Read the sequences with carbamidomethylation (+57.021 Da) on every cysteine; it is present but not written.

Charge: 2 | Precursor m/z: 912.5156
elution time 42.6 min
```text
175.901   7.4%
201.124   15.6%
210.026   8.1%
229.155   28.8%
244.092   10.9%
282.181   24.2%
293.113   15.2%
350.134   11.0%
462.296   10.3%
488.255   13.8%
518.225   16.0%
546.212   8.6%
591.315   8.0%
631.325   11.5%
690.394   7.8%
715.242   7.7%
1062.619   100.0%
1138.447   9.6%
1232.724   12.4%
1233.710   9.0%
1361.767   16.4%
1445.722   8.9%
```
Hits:
1. LSVYEGIPLYNIITTK, 90%
Theoretical neutral mass: 1823.0081 Da
Error: +4.7 ppm
Explained intensity: 57%
Bonds covered: 5 of 15
Precursor neutral mass: 1823.017 Da
Peptide ends: one end was not made by the enzyme
Labelled peaks: 462.296 y(4), 1062.619 y(9), 1232.724 y(11) +GI, 1361.767 y(12) +E, 201.124 b(2) +LS, 282.181 b(3)-H2O, 293.113 int(YE), 350.134 int(YEG)

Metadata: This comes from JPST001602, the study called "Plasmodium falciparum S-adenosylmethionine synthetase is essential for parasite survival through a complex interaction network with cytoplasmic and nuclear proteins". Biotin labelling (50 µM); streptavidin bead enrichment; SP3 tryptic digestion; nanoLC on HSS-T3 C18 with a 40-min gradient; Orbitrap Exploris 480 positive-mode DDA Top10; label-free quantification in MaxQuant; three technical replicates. The sample: organism: Plasmodium falciparum; strain: NF54; extract: streptavidin pull-down of biotinylated proteins; method: nanoLC-MS/MS Orbitrap Exploris 480 DDA positive mode. Proteolysis: trypsin. Peptides were fragmented with HCD.